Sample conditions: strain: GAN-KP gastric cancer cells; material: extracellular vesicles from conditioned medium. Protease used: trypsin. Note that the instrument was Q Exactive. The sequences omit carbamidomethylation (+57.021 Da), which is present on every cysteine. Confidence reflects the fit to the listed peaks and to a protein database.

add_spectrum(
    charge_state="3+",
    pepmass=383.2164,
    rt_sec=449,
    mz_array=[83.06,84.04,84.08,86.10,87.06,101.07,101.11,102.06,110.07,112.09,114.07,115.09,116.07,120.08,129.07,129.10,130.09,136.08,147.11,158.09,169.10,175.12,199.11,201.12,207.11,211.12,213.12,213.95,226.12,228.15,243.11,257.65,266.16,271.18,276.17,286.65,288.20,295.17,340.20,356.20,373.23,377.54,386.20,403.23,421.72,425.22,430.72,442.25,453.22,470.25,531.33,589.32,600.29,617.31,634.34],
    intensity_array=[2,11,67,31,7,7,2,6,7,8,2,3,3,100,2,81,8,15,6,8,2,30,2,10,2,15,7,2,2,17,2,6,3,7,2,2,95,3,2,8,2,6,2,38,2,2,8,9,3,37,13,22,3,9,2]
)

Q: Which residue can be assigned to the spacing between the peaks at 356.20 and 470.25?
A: Taking the difference yields 114.05, in agreement with asparagine (N), residue mass 114.04.

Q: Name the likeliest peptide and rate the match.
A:
- ARQNFKDLR	high, 99%

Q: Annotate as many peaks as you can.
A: 120.08 [immonium F] | 288.20 [y2] | 84.08 [immonium K-NH3] | 403.23 [y3] | 470.25 [b4] | 86.10 [immonium L/I] | 175.12 [y1] | 589.32 [a5] | 228.15 [b2] | 211.12 [b2-NH3] | 531.33 [y4] | 84.04 [immonium Q-NH3] | 442.25 [a4] | 617.31 [b5] | 430.72 [b7^2] | 112.09 [immonium R-NH3] | 158.09 [y1-NH3] | 356.20 [b3] | 271.18 [y2-NH3] | 101.07 [immonium Q] | 87.06 [immonium N] | 377.54 [p-NH3^3] | 257.65 [y4-NH3^2] | 600.29 [b5-NH3] | 453.22 [b4-NH3] | 266.16 [y4^2] | 243.11 [internal-QN] | 386.20 [y3-NH3] | 276.17 [internal-FK] | 101.11 [immonium K] | 421.72 [b7-H2O^2]

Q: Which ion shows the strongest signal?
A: Ion immonium F is the peak at m/z 120.08: the immonium ion of phenylalanine.